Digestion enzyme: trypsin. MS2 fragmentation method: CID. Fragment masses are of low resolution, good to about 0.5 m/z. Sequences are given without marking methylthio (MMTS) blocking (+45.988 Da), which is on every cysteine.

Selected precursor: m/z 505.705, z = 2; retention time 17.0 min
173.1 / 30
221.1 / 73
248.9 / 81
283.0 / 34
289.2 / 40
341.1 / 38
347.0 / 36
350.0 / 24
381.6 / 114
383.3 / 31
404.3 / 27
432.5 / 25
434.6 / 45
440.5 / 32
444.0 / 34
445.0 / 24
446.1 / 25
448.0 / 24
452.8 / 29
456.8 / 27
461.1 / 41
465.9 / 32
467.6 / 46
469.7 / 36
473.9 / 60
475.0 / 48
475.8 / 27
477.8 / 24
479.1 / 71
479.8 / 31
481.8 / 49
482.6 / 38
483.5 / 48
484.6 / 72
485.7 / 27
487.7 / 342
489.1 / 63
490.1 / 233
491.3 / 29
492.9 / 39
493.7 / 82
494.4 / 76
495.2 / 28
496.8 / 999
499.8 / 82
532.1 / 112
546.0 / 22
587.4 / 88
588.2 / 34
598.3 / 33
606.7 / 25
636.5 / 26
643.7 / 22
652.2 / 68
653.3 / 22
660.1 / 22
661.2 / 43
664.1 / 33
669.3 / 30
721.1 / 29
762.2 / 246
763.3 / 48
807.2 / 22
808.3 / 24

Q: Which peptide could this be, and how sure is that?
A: {"CVTEGQGDR": "confident, 99%"}

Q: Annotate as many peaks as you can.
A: a2 = 221.1, b2 = 248.9, y3 = 347.0, b3 = 350.0, y7^2+ = 381.6, b4 = 479.1, prec-18^2+ = 496.8, y5 = 532.1, y6 = 661.2, b6 = 664.1, b7 = 721.1, y7 = 762.2, y7 M+1 = 763.3

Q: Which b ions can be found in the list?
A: b2, b3, b4, b6 and b7.

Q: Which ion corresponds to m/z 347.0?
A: m/z 347.0 is identified as y3, representing the last 3 residues (GDR), charge 1+.